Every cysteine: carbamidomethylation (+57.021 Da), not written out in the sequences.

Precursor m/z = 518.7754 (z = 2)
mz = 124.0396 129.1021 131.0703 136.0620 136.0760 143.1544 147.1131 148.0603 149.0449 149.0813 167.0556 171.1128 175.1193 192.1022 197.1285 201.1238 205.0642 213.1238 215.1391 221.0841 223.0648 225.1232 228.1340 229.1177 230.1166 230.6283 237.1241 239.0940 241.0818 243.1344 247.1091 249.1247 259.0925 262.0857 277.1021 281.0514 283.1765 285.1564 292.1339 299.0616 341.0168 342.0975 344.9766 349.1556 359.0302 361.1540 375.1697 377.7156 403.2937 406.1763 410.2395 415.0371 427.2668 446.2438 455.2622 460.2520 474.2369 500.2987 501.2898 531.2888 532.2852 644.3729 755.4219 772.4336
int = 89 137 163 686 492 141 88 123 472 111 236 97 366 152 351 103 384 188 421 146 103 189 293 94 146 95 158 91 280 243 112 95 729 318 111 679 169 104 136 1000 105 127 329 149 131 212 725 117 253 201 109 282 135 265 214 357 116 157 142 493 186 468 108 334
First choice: YTQIAPTSR
Confidence in the match: 99%
Could also be: none
Modified residues: none
Formula: C45H73N13O15
Mass error: +1.3 ppm
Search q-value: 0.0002
From protein: Trehalose-6-phosphate synthase (otsA, Q8XCE7)
Residues: 293-301
Taxon: Escherichia coli
Residues whose order the peaks leave open: Y1-T2, P6-S8
Fragment assignments:
* 375.1697 = b3-H2O
* 531.2888 = y5
* 136.0760 = imm Y
* 644.3729 = y6
* 175.1193 = y1
* 460.2520 = y4
* 772.4336 = y7
* 237.1241 = a2
* 377.7156 = y7-H2O 2+
* 247.1091 = b2-H2O
* 410.2395 = internal-QIAP
* 230.6283 = y4 2+

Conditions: Biological source: Escherichia coli. Recorded for this sample: strain: ATCC 700721; material: cells; treatment: iron replete (10 µM FeSO4); medium: M9 minimal medium; extract: phosphopeptide enrichment (TiO2). enzyme=trypsin. Precursors were fragmented using HCD; instrument: Orbitrap Exploris 240.